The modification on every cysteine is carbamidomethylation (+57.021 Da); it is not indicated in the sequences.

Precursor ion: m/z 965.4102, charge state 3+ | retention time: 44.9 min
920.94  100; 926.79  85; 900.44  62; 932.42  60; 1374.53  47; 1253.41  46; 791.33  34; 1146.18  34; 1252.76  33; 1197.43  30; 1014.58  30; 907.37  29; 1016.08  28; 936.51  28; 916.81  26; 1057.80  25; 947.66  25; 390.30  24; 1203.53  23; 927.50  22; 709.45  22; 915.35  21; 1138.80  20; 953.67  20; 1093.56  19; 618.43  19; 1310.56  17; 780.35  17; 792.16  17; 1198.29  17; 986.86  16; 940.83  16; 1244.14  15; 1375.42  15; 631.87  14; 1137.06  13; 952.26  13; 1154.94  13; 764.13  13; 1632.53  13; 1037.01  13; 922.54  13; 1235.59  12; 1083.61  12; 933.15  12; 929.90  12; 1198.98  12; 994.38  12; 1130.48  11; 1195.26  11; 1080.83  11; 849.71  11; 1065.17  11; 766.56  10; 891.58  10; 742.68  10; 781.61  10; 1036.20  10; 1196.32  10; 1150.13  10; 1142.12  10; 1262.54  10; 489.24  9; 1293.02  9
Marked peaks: 920.94 [b17-18(2+)], 932.42 [p-98(3+)], 1374.53 [b24(2+)], 1253.41 [b22(2+)], 1197.43 [b12], 1014.58 [y16(2+)], 907.37 [y7], 936.51 [b10-18], 1057.80 [y17(2+)], 390.30 [y3], 1203.53 [b21(2+)], 709.45 [b7], 1093.56 [y18(2+)], 618.43 [y5], 780.35 [b8], 1198.29 [b12+i], 1244.14 [b22-18(2+)], 631.87 [y10(2+)], 1632.53 [b15], 1083.61 [b11], 929.90 [b17(2+)], 994.38 [b18(2+)], 849.71 [y13(2+) or b9-18], 1036.20 [y8], 1150.13 [y19(2+)], 1262.54 [y10], 489.24 [y4]
Leading candidate: RLAALALASSENS(ph)ST(ph)PEECEEVNEK - unlikely; else RLAALALASSENS(ph)S(ph)TPEECEEVNEK - unlikely; else RLAALALASSENSS(ph)T(ph)PEECEEVNEK - unlikely
Too few site-determining ions to place the modification firmly.
Measured neutral mass: 2893.209 Da

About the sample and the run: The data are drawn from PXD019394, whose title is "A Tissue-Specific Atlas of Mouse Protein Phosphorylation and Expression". The sample comes from Mus musculus. Proteolytic enzyme: trypsin. Mass spectrometer LTQ Orbitrap, fragmentation CID. Expect fragment mass errors of up to 0.5 m/z.